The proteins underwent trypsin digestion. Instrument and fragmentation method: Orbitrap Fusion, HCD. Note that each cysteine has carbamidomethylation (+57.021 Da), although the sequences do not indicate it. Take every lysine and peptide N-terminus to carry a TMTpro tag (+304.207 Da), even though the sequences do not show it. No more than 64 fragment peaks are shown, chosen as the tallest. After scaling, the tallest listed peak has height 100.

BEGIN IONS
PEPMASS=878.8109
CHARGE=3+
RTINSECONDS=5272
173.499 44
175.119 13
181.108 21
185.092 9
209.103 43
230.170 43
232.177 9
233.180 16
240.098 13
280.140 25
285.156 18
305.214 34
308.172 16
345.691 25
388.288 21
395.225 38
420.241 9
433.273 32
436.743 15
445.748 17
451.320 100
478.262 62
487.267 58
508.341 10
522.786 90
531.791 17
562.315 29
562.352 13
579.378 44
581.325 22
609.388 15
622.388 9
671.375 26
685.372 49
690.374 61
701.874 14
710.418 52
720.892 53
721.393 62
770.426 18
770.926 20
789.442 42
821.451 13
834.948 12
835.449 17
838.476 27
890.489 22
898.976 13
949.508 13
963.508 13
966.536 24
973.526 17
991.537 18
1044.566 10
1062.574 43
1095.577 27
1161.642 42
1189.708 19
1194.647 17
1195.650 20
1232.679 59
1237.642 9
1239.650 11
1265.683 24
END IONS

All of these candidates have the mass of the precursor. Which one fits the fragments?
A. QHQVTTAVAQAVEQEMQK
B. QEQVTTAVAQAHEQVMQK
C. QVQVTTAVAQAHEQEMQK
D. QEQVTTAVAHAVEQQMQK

Choice D, QEQVTTAVAHAVEQQMQK.

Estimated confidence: 99%
Explained peaks: 451.320 -> y1, 721.393 -> b11++ isotope, 690.374 -> b3, 1232.679 -> b9, 720.892 -> b11++, 710.418 -> y3, 685.372 -> b10++, 579.378 -> y2, 1062.574 -> b7, 209.103 -> internal-AH, 1161.642 -> b8, 789.442 -> b4, 305.214 -> cleaved tag, 433.273 -> b1, 562.315 -> b2, 1095.577 -> y6, 838.476 -> y4, 280.140 -> internal-AHA, 966.536 -> y5, 1265.683 -> y8, 890.489 -> b5, 181.108 -> internal-AH-CO, 770.926 -> b12++ isotope, 1195.650 -> y7 isotope, 770.426 -> b12++, 991.537 -> b6, 835.449 -> b13++ isotope, 1194.647 -> y7, 973.526 -> b6-H2O, 308.172 -> internal-VAH, 701.874 -> y9++, 949.508 -> y5-NH3, 821.451 -> y4-NH3, 898.976 -> b14++, 562.352 -> y2-NH3, 834.948 -> b13++, 1044.566 -> b7-H2O